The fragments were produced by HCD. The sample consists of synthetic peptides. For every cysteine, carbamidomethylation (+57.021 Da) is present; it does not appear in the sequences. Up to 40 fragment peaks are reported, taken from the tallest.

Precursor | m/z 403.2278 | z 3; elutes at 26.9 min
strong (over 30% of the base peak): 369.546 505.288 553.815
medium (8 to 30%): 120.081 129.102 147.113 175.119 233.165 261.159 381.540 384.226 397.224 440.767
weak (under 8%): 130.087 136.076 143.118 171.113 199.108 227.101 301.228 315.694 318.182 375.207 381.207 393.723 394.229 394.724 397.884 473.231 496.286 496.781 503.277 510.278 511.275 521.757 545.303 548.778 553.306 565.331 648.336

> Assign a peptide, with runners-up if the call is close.
- TPELHRWLR - confident

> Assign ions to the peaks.
- 369.546: y8^3+
- 553.815: y8^2+
- 505.288: y7^2+
- 440.767: y6^2+
- 397.224: p-H2O^3+
- 175.119: y1
- 384.226: y5^2+
- 496.286: y7-H2O^2+
- 545.303: y8-NH3^2+
- 171.113: a2
- 199.108: b2
- 227.101: int(PE)
- 315.694: y4^2+